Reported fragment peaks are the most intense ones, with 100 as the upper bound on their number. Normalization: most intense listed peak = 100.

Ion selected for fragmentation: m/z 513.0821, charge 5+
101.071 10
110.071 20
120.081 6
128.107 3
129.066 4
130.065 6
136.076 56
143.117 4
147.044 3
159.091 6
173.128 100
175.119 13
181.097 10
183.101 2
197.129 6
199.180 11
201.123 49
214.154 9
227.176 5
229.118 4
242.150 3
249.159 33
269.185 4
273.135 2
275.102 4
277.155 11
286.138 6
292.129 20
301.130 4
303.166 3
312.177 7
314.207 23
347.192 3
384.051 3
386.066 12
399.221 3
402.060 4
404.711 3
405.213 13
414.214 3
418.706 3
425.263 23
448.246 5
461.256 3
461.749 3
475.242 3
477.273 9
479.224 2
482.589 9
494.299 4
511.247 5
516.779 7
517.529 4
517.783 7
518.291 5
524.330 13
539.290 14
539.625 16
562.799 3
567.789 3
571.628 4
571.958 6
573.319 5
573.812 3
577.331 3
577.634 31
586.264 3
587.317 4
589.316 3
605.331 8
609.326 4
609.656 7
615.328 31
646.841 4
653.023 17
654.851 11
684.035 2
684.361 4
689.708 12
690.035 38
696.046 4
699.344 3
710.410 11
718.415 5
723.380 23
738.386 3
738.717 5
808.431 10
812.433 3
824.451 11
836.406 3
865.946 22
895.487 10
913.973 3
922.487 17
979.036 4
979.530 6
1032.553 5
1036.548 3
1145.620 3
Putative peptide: SLLYQILDGIHYLHANWVLHR
Conf.: 0.99
Theoretical neutral mass: 2560.3703 Da | Share of listed intensity explained: 76% | Measured neutral mass: 2560.374 Da
Assigned peaks: y1 = 175.119, y2 = 312.177, y3 = 425.263, y4 = 524.330, y5 = 710.410, y6 = 824.451, y7 = 895.487, y7++ = 448.246, y8 = 1032.553, y8++ = 516.779, y9++ = 573.319, y10++ = 654.851, y11++ = 723.380, y11+++ = 482.589, y13++ = 808.431, y13+++ = 539.290, y14++ = 865.946, y14+++ = 577.634, y15++ = 922.487, y15+++ = 615.328, y16++ = 979.036, y16+++ = 653.023, b2 = 201.123, b3 = 314.207, b4 = 477.273, b5 = 605.331, b6 = 718.415, y5-NH3++ = 347.192, y15-NH3++ = 913.973, b5-H2O = 587.317, a2 = 173.128, a5 = 577.331, int LL-CO = 199.180, int QI-CO = 214.154, int LL = 227.176, int LD = 229.118, int QI = 242.150, int LY-CO = 249.159, int HY-CO = 273.135, int LY = 277.155, int LDG = 286.138, int YQ = 292.129, int HY = 301.130, int ILDG = 399.221, int LYQ = 405.213, int IHY = 414.214, imm. Q = 101.071, imm. H = 110.071, imm. Y = 136.076, imm. W = 159.091, y13+++ isotope = 539.625, y16++ isotope = 979.530

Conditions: This one is from Homo sapiens. Experimental condition: extract: K-GG peptide immunoprecipitation; dose: 15 mg protein input. Digested with trypsin. The fragments were produced by HCD.